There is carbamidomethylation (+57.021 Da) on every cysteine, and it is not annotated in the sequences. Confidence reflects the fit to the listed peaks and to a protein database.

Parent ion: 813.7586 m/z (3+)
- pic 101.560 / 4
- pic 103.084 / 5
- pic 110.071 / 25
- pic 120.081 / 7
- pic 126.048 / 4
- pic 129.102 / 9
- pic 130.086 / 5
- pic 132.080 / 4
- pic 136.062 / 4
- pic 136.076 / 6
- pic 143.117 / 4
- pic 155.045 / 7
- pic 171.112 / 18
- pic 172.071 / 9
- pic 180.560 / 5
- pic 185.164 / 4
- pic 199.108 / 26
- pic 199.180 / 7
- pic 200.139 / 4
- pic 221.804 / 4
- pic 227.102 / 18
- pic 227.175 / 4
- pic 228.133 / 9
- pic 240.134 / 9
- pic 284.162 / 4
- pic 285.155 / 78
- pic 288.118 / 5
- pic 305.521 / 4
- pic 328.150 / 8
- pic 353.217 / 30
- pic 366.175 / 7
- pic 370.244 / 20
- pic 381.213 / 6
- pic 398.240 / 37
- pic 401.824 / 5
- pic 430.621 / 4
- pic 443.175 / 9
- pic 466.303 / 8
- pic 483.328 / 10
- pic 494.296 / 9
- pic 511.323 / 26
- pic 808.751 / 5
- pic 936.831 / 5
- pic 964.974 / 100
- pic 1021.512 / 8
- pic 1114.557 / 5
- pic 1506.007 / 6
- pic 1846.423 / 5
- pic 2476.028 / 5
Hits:
- IGNLLPETDATSLVEHLDSTVSK [toss-up, 60%]
Peaks accounted for:
| m/z | ion |
|---|---|
| 964.974 | y18(2+) |
| 285.155 | b3 |
| 398.240 | b4 |
| 199.108 | int PE-CO |
| 511.323 | b5 |
| 110.071 | imm. H |
| 370.244 | a4 |
| 227.102 | int PE |
| 171.112 | b2 |
| 483.328 | a5 |
| 494.296 | b5-NH3 |
| 172.071 | int GN |
| 228.133 | int NL |
| 129.102 | y1-H2O |
| 443.175 | int PETD |
| 328.150 | int PET |
| 1021.512 | y19(2+) |
| 199.180 | int LL-CO |
| 366.175 | int VEH |
| 381.213 | b4-NH3 |
| 130.086 | y1-NH3 |
| 288.118 | int TDA |
| 200.139 | int NL-CO |
| 227.175 | int LL |
| 143.117 | a2 |

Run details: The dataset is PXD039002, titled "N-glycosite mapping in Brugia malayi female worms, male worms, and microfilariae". The sample derives from Brugia malayi. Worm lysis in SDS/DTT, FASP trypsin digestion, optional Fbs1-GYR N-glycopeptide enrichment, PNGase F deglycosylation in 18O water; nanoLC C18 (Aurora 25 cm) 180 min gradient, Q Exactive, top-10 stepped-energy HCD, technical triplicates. Conditions of this sample: material: whole worms; time: adult female; treatment: PNGase F deglycosylation in 18O water; extract: total tryptic peptides (no enrichment). The digest was prepared with trypsin. Instrument: Q Exactive; fragmentation: HCD.